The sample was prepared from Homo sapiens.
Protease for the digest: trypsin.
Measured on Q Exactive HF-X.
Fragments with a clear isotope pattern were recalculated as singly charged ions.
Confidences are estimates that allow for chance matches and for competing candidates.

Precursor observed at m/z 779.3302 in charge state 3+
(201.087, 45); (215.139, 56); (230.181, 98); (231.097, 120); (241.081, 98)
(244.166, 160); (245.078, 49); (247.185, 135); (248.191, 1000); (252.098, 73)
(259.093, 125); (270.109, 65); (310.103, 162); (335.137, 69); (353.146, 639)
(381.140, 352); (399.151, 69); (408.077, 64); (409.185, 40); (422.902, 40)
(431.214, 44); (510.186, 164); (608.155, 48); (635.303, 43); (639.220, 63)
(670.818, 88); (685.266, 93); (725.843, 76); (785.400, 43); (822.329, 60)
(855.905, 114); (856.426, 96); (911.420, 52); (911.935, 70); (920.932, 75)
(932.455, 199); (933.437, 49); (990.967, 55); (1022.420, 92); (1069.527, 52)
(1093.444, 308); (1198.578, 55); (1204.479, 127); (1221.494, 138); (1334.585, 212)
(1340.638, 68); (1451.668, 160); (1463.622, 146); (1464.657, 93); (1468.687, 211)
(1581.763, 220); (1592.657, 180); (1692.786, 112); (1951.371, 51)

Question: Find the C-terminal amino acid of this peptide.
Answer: K, that is, lysine.

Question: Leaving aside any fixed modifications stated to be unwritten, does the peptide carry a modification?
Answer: Yes. Present: phosphorylation on S3 and a SILAC label on K20.

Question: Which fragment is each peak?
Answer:
248.191 y2 +PK(+4.03)
932.455 y8
1069.527 y9 +H
635.303 y11++ +AE
1340.638 y12 +A
670.818 y12++
1468.687 y13 +Q
1581.763 y14 +L
855.905 y15++ +E
259.093 b2 +EE
1093.444 b19++
230.181 y2-H2O
1451.668 y13-NH3
725.843 y13-H2O++
1692.786 y15-H2O
911.420 y16-H2O++
911.935 y16-NH3++
241.081 b2-H2O
408.077 b3-H2O
399.151 b4-H3PO4
608.155 b5-H2O
231.097 a2
201.087 int AE
245.078 int DE
409.185 int AAEH
685.266 int PDEVED

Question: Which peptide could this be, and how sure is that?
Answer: EES(+79.97)AEELQAAEHPDEVEDPK(+4.03), probability 99%

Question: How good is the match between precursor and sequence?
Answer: Calc. m/z 779.3299, error +0.4 ppm.